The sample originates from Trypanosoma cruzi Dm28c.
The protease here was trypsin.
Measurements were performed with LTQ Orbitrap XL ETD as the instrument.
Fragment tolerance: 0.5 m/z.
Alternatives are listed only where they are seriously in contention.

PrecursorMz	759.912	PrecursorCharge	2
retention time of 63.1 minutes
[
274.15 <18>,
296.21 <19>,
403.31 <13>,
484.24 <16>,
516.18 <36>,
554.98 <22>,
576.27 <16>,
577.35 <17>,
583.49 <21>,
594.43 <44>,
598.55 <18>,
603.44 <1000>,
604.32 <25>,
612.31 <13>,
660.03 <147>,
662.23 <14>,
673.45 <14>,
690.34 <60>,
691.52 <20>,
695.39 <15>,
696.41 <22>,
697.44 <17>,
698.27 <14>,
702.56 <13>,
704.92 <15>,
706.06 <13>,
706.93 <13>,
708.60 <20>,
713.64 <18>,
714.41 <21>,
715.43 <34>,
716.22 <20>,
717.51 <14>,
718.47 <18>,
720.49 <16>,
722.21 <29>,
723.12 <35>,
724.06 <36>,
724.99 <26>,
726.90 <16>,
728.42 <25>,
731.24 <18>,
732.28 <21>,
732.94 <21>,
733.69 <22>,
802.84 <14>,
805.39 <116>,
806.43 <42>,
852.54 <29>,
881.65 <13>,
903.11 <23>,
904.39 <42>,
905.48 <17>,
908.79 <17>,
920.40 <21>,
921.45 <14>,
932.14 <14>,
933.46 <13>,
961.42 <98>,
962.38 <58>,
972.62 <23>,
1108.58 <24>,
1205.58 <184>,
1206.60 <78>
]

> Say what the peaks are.
y4 (516.18); y10^2 (554.98); y5 or y11^2 (603.44); y12^2 (660.03); y6 (690.34); y6 M+1 (691.52); b7-18 (696.41); b7 (714.41); y7 (805.39); y7 M+1 (806.43); y8 (904.39); y8 M+1 (905.48); y9 (961.42); y9 M+1 (962.38); y10 (1108.58); y11 (1205.58); y11 M+1 (1206.60)

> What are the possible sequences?
LSIPFGVDSSIEVR
Chance of being right: 99%

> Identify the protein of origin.
DUF4139 domain-containing protein (TCDM_07058, V5BFE6), residues 189 to 202.

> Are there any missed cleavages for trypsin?
There are none.